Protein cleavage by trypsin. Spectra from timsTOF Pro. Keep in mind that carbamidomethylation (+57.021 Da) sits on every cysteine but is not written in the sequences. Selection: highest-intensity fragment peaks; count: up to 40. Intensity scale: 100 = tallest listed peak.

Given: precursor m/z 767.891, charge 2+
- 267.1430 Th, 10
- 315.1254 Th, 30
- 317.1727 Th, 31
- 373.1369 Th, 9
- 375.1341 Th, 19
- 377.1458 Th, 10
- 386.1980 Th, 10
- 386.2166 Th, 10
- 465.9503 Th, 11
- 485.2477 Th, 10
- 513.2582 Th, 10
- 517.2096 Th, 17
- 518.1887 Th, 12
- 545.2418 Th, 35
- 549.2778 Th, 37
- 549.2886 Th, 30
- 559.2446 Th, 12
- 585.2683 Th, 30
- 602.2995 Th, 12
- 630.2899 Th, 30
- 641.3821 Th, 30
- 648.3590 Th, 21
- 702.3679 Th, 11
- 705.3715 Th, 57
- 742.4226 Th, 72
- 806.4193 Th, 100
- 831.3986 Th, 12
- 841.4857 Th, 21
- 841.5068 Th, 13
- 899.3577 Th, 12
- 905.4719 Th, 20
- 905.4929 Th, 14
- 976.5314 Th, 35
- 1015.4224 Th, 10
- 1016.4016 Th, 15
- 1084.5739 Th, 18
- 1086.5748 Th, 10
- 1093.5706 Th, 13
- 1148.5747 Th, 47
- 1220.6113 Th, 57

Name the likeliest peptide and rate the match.
AIMAGDAVTGVQVM(+15.99)R
Est. probability: 0.99
Competing matches: -

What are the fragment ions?
375.1341 = int. MAGD, 549.2778 = y4, 559.2446 = b6, 602.2995 = a7, 630.2899 = b7, 648.3590 = y5, 705.3715 = y6, 742.4226 = y7-CH4SO, 806.4193 = y7, 841.4857 = y8-CH4SO, 905.4929 = y8, 976.5314 = y9, 1084.5739 = y11-CH4SO, 1148.5747 = y11

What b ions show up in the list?
b6 and b7.